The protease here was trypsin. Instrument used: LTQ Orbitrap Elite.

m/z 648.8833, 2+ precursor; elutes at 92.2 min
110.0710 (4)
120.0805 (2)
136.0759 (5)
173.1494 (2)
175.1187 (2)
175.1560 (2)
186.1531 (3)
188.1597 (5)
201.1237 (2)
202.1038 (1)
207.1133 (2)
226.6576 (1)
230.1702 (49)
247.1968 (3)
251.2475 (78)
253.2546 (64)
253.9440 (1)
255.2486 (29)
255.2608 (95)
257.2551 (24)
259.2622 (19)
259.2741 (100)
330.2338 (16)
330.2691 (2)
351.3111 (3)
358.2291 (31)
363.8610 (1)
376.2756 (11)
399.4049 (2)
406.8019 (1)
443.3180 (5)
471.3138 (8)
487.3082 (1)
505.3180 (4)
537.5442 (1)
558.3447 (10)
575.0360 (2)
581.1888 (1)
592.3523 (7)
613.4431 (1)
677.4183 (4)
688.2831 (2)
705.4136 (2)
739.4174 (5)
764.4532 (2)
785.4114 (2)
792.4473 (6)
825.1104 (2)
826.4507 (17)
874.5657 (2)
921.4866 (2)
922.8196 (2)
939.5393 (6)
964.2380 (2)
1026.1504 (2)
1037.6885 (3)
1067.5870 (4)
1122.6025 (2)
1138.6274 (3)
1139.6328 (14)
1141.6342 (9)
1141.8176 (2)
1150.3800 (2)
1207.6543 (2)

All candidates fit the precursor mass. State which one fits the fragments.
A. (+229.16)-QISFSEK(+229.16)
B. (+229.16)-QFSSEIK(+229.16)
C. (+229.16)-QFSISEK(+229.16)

Option A. Matched b and y ions stand at 12 for A, 4 for B and 8 for C.

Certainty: 0.99
Ions assigned: 120.0805 [F immonium] | 230.1702 [whole tag] | 330.2338 [a1] | 358.2291 [b1] | 376.2756 [y1] | 443.3180 [a2] | 471.3138 [b2] | 487.3082 [y2-H2O] | 505.3180 [y2] | 558.3447 [b3] | 592.3523 [y3] | 677.4183 [a4] | 705.4136 [b4] | 739.4174 [y4] | 764.4532 [a5] | 792.4473 [b5] | 826.4507 [y5] | 921.4866 [b6] | 939.5393 [y6]